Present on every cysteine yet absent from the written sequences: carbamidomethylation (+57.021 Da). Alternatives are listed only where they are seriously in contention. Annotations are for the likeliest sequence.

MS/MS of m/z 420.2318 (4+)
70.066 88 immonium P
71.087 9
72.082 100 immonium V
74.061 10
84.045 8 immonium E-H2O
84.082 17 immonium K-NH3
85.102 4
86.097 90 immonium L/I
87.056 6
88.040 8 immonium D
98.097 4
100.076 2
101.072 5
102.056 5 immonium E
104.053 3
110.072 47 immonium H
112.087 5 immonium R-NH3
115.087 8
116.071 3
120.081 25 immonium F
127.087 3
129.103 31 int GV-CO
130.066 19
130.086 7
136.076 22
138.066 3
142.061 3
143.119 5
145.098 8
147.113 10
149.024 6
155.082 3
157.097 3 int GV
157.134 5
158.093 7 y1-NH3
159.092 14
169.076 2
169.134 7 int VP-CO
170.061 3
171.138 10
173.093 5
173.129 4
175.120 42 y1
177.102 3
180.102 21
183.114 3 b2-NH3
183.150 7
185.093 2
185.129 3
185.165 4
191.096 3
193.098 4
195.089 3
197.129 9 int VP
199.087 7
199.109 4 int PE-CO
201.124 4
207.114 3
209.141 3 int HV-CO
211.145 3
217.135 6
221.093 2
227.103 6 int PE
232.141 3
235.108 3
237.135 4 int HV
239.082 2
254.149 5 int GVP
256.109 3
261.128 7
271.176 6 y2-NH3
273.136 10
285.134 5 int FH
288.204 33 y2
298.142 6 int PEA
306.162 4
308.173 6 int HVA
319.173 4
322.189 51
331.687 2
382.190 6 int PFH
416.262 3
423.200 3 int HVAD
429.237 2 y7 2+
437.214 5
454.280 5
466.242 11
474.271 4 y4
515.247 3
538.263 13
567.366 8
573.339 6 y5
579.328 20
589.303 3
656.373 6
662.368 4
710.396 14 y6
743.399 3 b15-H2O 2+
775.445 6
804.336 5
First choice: AKPEAAGVPFHVADLR
Match probability: 90%
Modifications: none
Monoisotopic mass: 1676.8998 Da
Matched intensity: 58%
Bond coverage: 6 of 15
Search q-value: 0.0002
Residues whose order the peaks leave open: A1-P9, A13-D14

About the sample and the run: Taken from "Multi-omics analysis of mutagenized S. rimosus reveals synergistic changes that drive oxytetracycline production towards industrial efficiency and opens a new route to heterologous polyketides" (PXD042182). The sample comes from Streptomyces rimosus subsp. rimosus. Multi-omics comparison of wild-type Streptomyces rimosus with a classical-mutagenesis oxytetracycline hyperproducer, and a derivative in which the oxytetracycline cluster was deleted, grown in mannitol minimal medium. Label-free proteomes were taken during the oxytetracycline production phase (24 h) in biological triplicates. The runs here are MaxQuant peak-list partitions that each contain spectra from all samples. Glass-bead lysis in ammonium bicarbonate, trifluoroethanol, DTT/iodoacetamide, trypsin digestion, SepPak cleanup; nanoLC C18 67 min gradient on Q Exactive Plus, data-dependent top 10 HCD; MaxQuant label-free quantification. Experimental condition: material: cells. The proteins were cleaved with trypsin. Where isotope peaks gave a fragment's charge, it was converted to its singly charged m/z.